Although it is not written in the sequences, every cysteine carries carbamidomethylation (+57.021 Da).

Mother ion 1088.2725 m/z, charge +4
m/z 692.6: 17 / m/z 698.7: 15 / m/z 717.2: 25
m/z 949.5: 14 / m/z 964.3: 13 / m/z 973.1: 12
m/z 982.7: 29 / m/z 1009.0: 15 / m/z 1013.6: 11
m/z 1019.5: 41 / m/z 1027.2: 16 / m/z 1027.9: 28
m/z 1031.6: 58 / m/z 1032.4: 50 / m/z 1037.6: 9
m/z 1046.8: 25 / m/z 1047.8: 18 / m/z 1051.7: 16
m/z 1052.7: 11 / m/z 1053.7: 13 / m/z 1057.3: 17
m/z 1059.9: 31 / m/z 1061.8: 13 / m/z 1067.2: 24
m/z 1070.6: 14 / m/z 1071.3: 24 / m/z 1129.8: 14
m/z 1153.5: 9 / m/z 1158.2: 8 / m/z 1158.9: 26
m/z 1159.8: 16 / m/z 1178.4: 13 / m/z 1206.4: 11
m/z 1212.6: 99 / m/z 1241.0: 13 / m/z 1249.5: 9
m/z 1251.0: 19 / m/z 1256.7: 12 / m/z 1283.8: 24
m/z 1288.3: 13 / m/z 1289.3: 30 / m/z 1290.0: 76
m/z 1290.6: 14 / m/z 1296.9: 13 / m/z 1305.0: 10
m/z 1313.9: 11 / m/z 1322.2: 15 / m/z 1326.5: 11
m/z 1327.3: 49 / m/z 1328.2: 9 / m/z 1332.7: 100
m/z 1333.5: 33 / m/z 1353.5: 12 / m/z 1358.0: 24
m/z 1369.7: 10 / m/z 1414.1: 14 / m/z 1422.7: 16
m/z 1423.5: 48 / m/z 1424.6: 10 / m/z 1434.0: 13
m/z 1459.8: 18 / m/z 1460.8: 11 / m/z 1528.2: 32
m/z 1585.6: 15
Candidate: no peptide assigned

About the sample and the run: Sample species: Mus musculus. Conditions of this sample: strain: 4T1; material: extracellular vesicles; treatment: paclitaxel; time: 72 h; medium: EV-depleted medium with 5% FBS. Tandem mass spectra were obtained on LTQ Orbitrap Elite. MS2 resolution: low (0.5 m/z tolerance).